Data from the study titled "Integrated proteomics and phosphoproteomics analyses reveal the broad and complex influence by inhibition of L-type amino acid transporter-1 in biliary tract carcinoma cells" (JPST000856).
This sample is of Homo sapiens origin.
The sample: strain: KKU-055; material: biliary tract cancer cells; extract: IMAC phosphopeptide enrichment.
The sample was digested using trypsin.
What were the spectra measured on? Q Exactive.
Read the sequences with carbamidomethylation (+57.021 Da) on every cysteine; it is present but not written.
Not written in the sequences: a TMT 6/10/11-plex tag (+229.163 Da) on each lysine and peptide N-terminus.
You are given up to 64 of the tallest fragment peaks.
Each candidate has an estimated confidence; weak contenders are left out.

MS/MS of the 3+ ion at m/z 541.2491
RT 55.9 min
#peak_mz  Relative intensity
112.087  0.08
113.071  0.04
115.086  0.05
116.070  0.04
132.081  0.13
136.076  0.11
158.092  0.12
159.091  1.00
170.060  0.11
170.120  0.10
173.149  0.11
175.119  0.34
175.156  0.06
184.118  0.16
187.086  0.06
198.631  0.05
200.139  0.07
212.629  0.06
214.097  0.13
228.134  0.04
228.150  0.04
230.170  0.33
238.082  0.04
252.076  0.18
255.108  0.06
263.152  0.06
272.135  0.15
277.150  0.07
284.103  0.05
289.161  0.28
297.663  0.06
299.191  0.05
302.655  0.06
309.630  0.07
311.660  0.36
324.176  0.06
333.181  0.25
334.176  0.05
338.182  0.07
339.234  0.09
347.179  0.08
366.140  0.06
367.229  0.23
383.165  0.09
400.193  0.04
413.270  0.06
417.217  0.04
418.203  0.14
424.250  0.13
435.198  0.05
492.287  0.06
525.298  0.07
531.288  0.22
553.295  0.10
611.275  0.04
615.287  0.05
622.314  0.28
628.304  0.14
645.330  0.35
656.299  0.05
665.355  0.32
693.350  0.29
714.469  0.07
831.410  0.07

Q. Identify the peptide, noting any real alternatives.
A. HGES(ph)AWNLENR
Chance of being right: 0.99

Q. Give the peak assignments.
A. [(175.119, "y1"), (289.161, "y2"), (418.203, "y3"), (531.288, "y4"), (645.330, "y5"), (831.410, "y6"), (367.229, "b1"), (184.118, "b1++"), (424.250, "b2"), (212.629, "b2++"), (553.295, "b3"), (277.150, "b3++"), (158.092, "y1-NH3"), (272.135, "y2-NH3"), (400.193, "y3-H2O"), (628.304, "y5-NH3"), (622.314, "b4-H3PO4"), (311.660, "b4-H3PO4++"), (693.350, "b5-H3PO4"), (347.179, "b5-H3PO4++"), (339.234, "a1"), (525.298, "a3"), (200.139, "int(NL-CO)"), (228.134, "int(NL)"), (112.087, "immonium R-NH3"), (159.091, "immonium W"), (230.170, "tag ion")]

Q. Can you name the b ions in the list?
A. b1, b2 and b3.

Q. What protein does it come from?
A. Phosphoglycerate mutase 1 (PGAM1, P18669), residues 11 to 21.

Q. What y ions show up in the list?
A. y1, y2, y3, y4, y5 and y6.